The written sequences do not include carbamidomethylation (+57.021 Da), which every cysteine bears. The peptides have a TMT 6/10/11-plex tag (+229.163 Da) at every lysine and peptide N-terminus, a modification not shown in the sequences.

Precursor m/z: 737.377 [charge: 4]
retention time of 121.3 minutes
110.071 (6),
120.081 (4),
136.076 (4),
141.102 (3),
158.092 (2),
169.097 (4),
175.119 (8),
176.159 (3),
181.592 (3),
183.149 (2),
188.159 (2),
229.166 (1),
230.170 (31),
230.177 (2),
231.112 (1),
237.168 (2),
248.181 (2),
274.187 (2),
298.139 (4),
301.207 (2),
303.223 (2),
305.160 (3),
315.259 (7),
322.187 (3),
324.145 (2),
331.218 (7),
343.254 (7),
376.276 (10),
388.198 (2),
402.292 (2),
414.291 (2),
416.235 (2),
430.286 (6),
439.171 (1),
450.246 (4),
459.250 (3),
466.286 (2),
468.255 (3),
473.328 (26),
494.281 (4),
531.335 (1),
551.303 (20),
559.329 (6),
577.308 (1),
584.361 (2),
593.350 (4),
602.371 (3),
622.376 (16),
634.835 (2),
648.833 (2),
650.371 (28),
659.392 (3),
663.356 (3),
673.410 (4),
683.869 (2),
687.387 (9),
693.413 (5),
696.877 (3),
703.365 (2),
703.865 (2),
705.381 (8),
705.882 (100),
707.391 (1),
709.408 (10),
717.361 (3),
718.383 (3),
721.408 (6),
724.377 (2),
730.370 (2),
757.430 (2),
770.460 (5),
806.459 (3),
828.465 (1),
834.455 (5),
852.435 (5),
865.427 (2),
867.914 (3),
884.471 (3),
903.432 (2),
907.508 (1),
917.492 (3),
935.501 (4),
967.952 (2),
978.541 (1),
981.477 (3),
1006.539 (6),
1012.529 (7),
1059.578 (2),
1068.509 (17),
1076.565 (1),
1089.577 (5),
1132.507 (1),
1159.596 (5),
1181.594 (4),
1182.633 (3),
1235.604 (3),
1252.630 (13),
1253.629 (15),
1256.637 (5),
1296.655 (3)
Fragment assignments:
H immonium	110.071
F immonium	120.081
Y immonium	136.076
cleaved tag	230.170
y(2)++	237.168
int(PAE)	298.139
a(1)+	303.223
b(1)+	331.218
y(1)+	376.276
a(2)+	402.292
b(2)+	430.286
int(HWN(+0.98))	439.171
y(2)+	473.328
y(3)-H2O+	584.361
b(3)+	593.350
y(3)+	602.371
b(8)++	648.833
y(4)+	673.410
a(4)+	693.413
b(9)++	717.361
b(4)+	721.408
y(5)+	770.460
b(11)++	867.914
b(5)+	884.471
b(12)++	903.432
b(13)++	967.952
b(6)+	1012.529
b(7)+	1159.596
b(8)+	1296.655
Candidate peptides:
1) TVYQYQFHHWN(+0.98)AEELPAEPK	95%
Monoisotopic mass: 2945.4754 Da
Taxon: Sus scrofa
Order not fixed by the main ion series: W10-N11, E14-L15

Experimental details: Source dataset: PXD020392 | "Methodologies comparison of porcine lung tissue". This sample is of Sus scrofa domesticus origin. Lung proteins extracted by boiling in SDS/NP-40 lysis buffer, BCA and in-gel quantitation, TMT 11-plex labelling, peptide fractionation, Orbitrap LC-MS with MS2, SPS-MS3 or RTS-MS3 acquisition. Sample conditions: material: lung tissue; tmt mix: control and hydrogen sulfide inhalation lung samples; fraction: fraction 4. The proteins had been digested by trypsin. Run on Orbitrap Fusion Lumos, fragmented with HCD.